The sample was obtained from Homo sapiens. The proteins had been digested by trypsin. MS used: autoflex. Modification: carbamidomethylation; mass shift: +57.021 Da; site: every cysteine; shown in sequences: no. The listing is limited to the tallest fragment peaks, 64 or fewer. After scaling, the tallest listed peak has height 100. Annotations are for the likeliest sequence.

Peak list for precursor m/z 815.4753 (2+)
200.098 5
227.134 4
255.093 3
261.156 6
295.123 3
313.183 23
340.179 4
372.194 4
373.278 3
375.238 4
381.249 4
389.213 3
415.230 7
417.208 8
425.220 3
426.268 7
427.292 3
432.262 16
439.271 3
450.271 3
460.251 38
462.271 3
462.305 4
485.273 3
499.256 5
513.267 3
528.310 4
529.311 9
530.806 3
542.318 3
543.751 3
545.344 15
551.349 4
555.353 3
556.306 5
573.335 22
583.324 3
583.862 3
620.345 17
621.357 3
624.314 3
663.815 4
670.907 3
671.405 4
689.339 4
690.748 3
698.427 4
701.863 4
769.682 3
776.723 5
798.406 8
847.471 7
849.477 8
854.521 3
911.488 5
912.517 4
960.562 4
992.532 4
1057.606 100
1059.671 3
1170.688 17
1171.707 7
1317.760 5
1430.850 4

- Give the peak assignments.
  373.278 y3 +LLK
620.345 y5 +SC
847.471 y7 +NI
960.562 y8 +L
1057.606 y9 +P
529.311 y9^2
1170.688 y10 +I
1317.760 y11 +F
1430.850 y12 +L
313.183 b3 +AQL
460.251 b4 +F
573.335 b5 +I
415.230 y7-H2O^2
556.306 b5-NH3
432.262 a4
545.344 a5

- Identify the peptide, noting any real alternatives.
  AQLFIPLNISCLLK, probability 99%

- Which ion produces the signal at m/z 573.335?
  m/z 573.335, ion b5, the first 5 residues (AQLFI), charge 1+.

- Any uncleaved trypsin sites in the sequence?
  It has none.

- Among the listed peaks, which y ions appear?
  y3, y5, y7, y8, y9, y10, y11 and y12.